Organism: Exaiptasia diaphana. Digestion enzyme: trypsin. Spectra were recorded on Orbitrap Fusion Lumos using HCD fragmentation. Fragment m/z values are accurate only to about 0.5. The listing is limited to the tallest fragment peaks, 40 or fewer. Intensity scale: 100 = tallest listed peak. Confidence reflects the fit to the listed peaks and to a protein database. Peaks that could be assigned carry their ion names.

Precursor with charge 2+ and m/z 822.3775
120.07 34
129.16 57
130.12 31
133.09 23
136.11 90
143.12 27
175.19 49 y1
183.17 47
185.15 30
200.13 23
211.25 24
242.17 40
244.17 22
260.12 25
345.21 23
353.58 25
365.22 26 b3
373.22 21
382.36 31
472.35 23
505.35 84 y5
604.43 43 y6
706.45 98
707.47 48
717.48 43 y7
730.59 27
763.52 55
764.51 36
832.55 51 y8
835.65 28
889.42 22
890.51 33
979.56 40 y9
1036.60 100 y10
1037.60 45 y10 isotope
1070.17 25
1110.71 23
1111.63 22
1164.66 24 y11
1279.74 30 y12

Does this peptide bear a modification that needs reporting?
Yes: carbamidomethylation on C3.

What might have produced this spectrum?
FGC[Carbamidomethyl]DQGFDLVGSSVR, 0.99

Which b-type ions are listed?
b3.

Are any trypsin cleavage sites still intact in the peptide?
There are none.

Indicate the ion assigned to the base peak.
Ion: y10. m/z: 1036.60. Corresponds to the last 10 residues (GFDLVGSSVR), charge 1+.